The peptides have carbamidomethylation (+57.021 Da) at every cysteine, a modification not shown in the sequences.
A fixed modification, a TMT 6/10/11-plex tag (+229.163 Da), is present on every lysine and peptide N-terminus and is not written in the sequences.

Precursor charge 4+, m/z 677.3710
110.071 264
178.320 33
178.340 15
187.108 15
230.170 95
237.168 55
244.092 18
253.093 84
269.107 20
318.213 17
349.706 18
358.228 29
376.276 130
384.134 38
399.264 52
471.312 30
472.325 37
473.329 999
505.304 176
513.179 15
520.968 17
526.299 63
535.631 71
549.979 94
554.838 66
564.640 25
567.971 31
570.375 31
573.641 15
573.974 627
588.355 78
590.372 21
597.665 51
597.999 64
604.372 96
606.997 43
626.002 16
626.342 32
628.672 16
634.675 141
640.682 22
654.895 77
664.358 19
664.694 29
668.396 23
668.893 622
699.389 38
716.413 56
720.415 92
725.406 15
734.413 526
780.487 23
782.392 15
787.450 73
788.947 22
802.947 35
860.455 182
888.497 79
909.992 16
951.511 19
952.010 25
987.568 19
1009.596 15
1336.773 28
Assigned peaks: 376.28 is y1 +K | 473.33 is y2 +P | 237.17 is y2^2 | 588.36 is y3 +D | 716.41 is y4 +Q | 787.45 is y5 +A | 888.50 is y6 +T | 987.57 is y7 +V | 358.23 is b1 +Q | 471.31 is b2 +L | 399.26 is b5^2 +VAR | 1009.60 is b7 +PD | 505.30 is b7^2 | 554.84 is b8^2 +V | 604.37 is b9^2 +V | 1336.77 is b10 +E | 668.89 is b10^2 | 734.41 is b11^2 +M | 802.95 is b12^2 +H | 535.63 is b12^3 | 860.46 is b13^2 +D | 573.97 is b13^3 | 909.99 is b14^2 +V | 607.00 is b14^3 | 640.68 is b15^3 +T | 664.36 is b16^3 +A | 699.39 is y4-NH3 | 349.71 is y4-H2O^2 | 780.49 is b5-NH3 | 725.41 is b11-H2O^2 | 951.51 is b15-H2O^2 | 952.01 is b15-NH3^2 | 244.09 is internal QD | 253.09 is internal HD | 269.11 is internal MH | 384.13 is internal MHD | 513.18 is internal EMHD | 110.07 is imm H | 230.17 is cleaved tag | 664.69 is b16^3 13C
Match: QLVARPDVVEMHDVTAQDPK
Posterior probability: 99%
Chemical formula: C112[13C]8H198N30[15N]2O36S; Monoisotopic mass: 2705.4576 Da; Precursor error: -1.0 ppm; Backbone bonds with an ion: 16 of 19; Source protein: Splicing factor 3B subunit 2 (SF3B2, Q13435); Location: 467-486; Organism: Homo sapiens; Measured neutral mass: 2705.455 Da

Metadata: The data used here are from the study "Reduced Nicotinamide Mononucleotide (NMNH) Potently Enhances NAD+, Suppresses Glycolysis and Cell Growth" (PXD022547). Sample from Homo sapiens. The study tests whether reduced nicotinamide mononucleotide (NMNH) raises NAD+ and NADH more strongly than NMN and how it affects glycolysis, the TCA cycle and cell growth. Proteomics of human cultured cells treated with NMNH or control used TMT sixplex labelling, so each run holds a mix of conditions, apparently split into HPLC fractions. Conditions of this sample: material: cultured cells. Proteins were digested with trypsin. The fragmentation method was HCD, and the measurements were made on Orbitrap Fusion Lumos.